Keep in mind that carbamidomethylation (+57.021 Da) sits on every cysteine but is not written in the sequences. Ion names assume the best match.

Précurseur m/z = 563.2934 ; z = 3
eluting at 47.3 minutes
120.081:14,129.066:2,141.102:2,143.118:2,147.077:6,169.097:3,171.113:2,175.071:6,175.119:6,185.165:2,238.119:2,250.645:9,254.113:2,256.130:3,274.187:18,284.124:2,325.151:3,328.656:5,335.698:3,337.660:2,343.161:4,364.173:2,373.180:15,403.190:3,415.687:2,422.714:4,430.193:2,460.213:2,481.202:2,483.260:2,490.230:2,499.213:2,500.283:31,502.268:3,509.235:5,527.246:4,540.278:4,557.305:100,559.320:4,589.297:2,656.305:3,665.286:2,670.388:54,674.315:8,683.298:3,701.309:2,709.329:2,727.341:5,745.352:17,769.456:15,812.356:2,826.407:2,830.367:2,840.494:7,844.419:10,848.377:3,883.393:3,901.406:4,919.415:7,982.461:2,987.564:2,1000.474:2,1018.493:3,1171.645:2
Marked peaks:
  120.081 imm. F
  141.102 internal PA-CO
  143.118 internal AV-CO
  147.077 a2
  169.097 internal PA
  171.113 internal AV
  175.071 b2
  175.119 y1
  238.119 internal SPA-H2O
  250.645 y4^2
  254.113 b3-H2O
  256.130 internal SPA
  274.187 y2
  284.124 internal GPE
  325.151 b4-H2O
  335.698 y6^2
  343.161 b4
  430.193 b5
  483.260 y4-NH3
  499.213 b6-H2O
  500.283 y4
  502.268 internal PSFAV
  527.246 internal PASSPS
  540.278 y5-NH3
  557.305 y5
  670.388 y6
  683.298 b8-H2O
  701.309 b8
  769.456 y7
  830.367 b9-H2O
  840.494 y8
  848.377 b9
  901.406 b10-H2O
  919.415 b10
  987.564 y9
  1000.474 b11-H2O
  1018.493 b11
  1171.645 y11
Possible peptides: {"SSPASSPSFAVLGPEVR": "secure"}
Modifications: none | Matched intensity: 76% | Bond coverage: 12 of 16 | Protein: Putative uncharacterized protein LINC02875 (LINC02875, Q86X59) | Protein positions: 30-46 | Protein's organism: Homo sapiens | Residues the ladder does not order: P3-A4, P7-S8, P14-E15

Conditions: The sample was taken from Homo sapiens. Cleaved with trypsin. The spectra were recorded with HCD fragmentation.